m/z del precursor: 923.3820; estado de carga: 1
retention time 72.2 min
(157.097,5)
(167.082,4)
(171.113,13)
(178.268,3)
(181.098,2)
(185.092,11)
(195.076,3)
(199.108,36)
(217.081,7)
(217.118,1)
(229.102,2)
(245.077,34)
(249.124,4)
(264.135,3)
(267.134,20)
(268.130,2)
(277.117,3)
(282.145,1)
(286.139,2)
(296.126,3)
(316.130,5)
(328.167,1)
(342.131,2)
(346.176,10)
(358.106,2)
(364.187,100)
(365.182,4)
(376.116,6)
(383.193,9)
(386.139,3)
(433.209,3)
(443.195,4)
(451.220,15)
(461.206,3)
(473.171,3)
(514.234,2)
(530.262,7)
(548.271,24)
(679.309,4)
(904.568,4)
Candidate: DEMPSPTF (confident)
Modifications: none | Formula: C40H58N8O15S | Precursor error: +0.5 ppm | Matched intensity: 89% | Bond coverage: 5 of 7 | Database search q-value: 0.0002 | From protein: Apolipoprotein C-II (APOC2, P02655) | Protein positions: 29-36 | Measured neutral mass: 922.375 Da | Order not fixed by the main ion series: D1-E2, T7-F8
Explained peaks:
(157.097,5) [internal-PS-28]
(167.082,4) [internal-PS-18]
(171.113,13) [internal-PT-28]
(178.268,3) [?]
(181.098,2) [internal-PT-18]
(185.092,11) [internal-PS]
(195.076,3) [?]
(199.108,36) [internal-PT]
(217.081,7) [a2]
(217.118,1) [?]
(229.102,2) [internal-MP]
(245.077,34) [b2]
(249.124,4) [y2-18]
(264.135,3) [internal-PSP-18]
(267.134,20) [y2]
(268.130,2) [internal-SPT-18]
(277.117,3) [?]
(282.145,1) [internal-PSP]
(286.139,2) [internal-SPT]
(296.126,3) [?]
(316.130,5) [internal-MPS]
(328.167,1) [?]
(342.131,2) [?]
(346.176,10) [y3-18]
(358.106,2) [?]
(364.187,100) [y3]
(365.182,4) [?]
(376.116,6) [b3]
(383.193,9) [internal-PSPT]
(386.139,3) [?]
(433.209,3) [y4-18]
(443.195,4) [?]
(451.220,15) [y4]
(461.206,3) [?]
(473.171,3) [b4]
(514.234,2) [?]
(530.262,7) [y5-18]
(548.271,24) [y5]
(679.309,4) [y6]
(904.568,4) [?]

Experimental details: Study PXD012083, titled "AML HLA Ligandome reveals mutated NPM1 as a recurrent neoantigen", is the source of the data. The biological material was derived from Homo sapiens. The study profiles HLA class I and class II (HLA-DR) ligandomes of primary acute myeloid leukemia tumor samples and two AML cell lines to look for endogenous neoantigens from recurrent shared mutations such as NPM1. Thirteen patient PBMC samples were each measured three times with complementary acquisition methods on an Orbitrap Elite, and the cell lines were measured on a Fusion Lumos. The sample: clinical group: acute myeloid leukemia; extract: HLA-bound peptides (immunoprecipitation). Peptides analyzed as is, no protease digest. The peptide ions were fragmented by HCD.